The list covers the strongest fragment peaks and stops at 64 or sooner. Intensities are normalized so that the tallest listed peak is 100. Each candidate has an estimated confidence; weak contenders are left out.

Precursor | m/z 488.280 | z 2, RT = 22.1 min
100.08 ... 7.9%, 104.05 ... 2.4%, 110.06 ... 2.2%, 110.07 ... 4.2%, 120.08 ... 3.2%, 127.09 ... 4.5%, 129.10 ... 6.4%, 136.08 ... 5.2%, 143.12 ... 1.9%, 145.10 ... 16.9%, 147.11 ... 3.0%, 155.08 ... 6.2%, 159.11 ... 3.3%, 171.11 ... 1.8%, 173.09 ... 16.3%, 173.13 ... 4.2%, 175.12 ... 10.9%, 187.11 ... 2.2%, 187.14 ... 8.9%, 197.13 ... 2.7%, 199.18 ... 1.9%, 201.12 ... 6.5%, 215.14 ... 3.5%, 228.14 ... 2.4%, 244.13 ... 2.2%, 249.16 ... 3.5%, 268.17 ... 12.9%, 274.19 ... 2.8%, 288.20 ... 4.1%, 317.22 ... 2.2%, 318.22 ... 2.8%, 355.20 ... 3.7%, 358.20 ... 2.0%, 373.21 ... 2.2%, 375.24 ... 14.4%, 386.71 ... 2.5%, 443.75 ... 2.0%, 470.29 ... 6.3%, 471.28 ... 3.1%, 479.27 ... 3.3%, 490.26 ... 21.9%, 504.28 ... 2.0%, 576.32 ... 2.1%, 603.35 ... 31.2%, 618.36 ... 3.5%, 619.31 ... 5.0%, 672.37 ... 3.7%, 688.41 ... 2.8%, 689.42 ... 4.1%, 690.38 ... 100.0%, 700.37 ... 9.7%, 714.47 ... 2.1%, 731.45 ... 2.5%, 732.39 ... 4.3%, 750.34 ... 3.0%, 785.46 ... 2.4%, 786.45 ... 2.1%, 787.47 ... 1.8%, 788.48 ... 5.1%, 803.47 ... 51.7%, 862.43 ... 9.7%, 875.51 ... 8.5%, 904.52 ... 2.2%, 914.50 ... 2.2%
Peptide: ATLSLDTVR (almost certain)
Modified residues: none; Elemental formula: C41H74N12O15; Calculated monoisotopic mass: 974.5397 Da; Intensity explained: 69%; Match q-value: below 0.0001; Protein match: Radical SAM domain protein (DVU_3004, Q726V2); Species: Nitratidesulfovibrio vulgaris; Neutral mass: 974.545 Da; Residues whose order the peaks leave open: none
Assigned peaks: a2 at 145.10, b2-H2O at 155.08, b2 at 173.09, internal LS-CO at 173.13, y1 at 175.12, internal TL-CO at 187.14, internal TL-H2O at 197.13, internal LS at 201.12, internal TL at 215.14, b3-H2O at 268.17, y2 at 274.19, b4-H2O at 355.20, b4 at 373.21, y3 at 375.24, y8-H2O²⁺ at 443.75, precursor-H2O²⁺ at 479.27, y4 at 490.26, y5 at 603.35, y6-H2O at 672.37, y6 at 690.38, y7-H2O at 785.46, y7 at 803.47, y8 at 904.52

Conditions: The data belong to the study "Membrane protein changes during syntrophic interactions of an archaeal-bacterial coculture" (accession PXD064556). The study covers Nitratidesulfovibrio vulgaris str. Hildenborough and Methanococcus maripaludis S2. Recorded for this sample: material: whole cells; medium: CCMA medium, anaerobic, 37 °C; time: stationary phase. The proteins underwent trypsin digestion. The instrument in this experiment was Orbitrap Exploris 480; ions were fragmented by HCD.